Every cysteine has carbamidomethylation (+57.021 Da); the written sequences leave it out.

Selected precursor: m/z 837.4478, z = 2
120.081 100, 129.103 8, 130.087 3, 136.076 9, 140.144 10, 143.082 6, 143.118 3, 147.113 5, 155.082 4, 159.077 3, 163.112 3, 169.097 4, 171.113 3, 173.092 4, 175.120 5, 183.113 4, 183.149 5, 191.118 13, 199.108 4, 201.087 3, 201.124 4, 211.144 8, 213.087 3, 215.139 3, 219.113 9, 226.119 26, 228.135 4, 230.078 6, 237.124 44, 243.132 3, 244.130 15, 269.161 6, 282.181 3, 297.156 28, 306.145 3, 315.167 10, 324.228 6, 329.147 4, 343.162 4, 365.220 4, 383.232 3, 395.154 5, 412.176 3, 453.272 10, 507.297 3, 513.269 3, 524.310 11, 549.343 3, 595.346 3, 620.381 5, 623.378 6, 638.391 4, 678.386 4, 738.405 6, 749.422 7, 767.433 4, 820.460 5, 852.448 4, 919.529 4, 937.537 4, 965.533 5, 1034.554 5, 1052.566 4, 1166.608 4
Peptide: AATAPLLEAVDNLSAFA
Confidence: probable
Mods: none; Theoretical neutral mass: 1672.8672 Da; Error: +8.3 ppm; Species: Homo sapiens; Precursor neutral mass: 1672.881 Da; Peptide ends: one end was not made by the enzyme; Order not fixed by the main ion series: P5-L7, A9-V10, L13-A15, F16-A17
Peak labels: imm(F) = 120.081; b2 = 143.082; AV-CO internal = 143.118; AT-H2O internal = 155.082; SA internal = 159.077; AP internal = 169.097; AV internal = 171.113; AT internal = 173.092; LS-H2O internal = 183.113; PL-CO internal = 183.149; EA internal = 201.087; LS internal = 201.124; PL internal = 211.144; LE-CO internal = 215.139; y2-H2O = 219.113; b3-H2O = 226.119; NL internal = 228.135; DN internal = 230.078; y2 = 237.124; LE internal = 243.132; b3 = 244.130; APL internal = 282.181; b4-H2O = 297.156; SAF internal = 306.145; b4 = 315.167; PLL internal = 324.228; VDN internal = 329.147; DNL internal = 343.162; TAPL internal = 383.232; PLLE internal = 453.272; b6-H2O = 507.297; PLLEA internal = 524.310; b7-H2O = 620.381; PLLEAV internal = 623.378; b7 = 638.391; b8-H2O = 749.422; b8 = 767.433; b9-H2O = 820.460; b10-H2O = 919.529; b10 = 937.537; b11-H2O = 1034.554; b11 = 1052.566; b12 = 1166.608

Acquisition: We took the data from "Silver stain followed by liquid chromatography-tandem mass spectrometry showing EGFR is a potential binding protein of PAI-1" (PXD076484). Sample source (organism): Homo sapiens. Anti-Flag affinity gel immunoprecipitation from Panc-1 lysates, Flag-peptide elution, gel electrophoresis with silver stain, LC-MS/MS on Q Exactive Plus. Conditions of this sample: strain: Panc-1; material: pancreatic ductal adenocarcinoma cells; treatment: pull-down with bait Flag-PAI-1; extract: anti-Flag immunoprecipitate. Proteolysis was carried out with trypsin. The measurements used Q Exactive Plus as the mass spectrometer and HCD for fragmentation.